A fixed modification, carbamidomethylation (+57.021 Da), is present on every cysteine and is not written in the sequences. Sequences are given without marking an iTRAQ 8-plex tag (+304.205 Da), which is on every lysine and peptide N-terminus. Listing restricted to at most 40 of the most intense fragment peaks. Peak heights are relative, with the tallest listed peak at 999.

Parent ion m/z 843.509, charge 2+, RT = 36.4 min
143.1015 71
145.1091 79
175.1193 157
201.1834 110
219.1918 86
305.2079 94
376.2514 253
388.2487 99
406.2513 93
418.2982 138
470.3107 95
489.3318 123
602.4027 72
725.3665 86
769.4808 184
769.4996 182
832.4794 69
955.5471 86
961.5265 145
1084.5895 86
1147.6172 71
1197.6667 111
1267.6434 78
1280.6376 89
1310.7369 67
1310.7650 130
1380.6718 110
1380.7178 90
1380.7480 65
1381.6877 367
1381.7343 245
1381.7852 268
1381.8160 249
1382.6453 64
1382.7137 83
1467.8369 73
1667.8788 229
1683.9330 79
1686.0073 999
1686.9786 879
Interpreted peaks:
y1: 175.1193
b1: 376.2514
y4: 470.3107
b2: 489.3318
y7: 769.4996
y9: 955.5471
y10: 1084.5895
y11: 1197.6667
y12: 1310.7650
p: 1686.0073
Suggested sequence: ALLEADVSLPVVR (prob. 0.99)
PTMs: only the fixed ones; Chemical formula: C69[13C]7H132N19[15N]O22; Share of listed intensity explained: 33%; Bond coverage: 7 of 12; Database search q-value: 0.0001; Precursor neutral mass: 1685.003 Da

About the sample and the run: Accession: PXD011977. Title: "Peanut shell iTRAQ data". Origin (species): Arachis hypogaea. Sample conditions: run type: fraction series; material: shell; extract: high-pH reversed-phase peptide fraction; itraq channels: mixed treatment conditions. Digestion protease: trypsin. MS used: TripleTOF 5600.